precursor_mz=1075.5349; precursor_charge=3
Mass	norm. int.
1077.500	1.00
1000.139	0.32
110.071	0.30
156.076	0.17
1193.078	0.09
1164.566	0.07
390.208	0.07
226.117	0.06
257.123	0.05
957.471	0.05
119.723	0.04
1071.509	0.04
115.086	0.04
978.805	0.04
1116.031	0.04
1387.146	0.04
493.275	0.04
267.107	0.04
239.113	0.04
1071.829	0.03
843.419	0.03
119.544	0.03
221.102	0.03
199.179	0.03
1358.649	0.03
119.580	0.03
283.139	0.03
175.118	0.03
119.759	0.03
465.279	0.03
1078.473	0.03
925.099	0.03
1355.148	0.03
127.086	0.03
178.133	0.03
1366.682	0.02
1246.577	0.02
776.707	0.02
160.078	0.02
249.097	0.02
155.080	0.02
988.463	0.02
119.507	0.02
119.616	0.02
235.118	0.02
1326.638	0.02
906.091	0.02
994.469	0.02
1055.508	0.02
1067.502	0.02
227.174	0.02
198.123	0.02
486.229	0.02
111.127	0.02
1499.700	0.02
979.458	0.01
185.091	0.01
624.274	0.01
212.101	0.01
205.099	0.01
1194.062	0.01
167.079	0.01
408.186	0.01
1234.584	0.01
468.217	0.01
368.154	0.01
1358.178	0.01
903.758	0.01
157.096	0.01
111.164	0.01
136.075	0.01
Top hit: LIEHPSSSHQMLSEIRPQAIEQVQTQTH, 60%; alternatively something else, 40%
What each peak is: 156.08 = y1 | 257.12 = y2 | 486.23 = y4 | 227.17 = b2 | 493.28 = b4 | 239.11 = y2-H2O | 368.15 = y3-NH3 | 468.22 = y4-H2O | 199.18 = a2 | 465.28 = a4 | 624.27 = PSSSHQ internal | 110.07 = H immonium

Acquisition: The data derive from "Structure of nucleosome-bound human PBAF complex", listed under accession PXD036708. Sampled organism(s): Homo sapiens. Conditions of this sample: strain: Expi293F; material: purified recombinant PBAF complex bound to acetylated nucleosome; treatment: DSS cross-linking with ADP-BeF3. Proteins were cut into peptides with trypsin. Note that the data were acquired on Q Exactive with HCD fragmentation.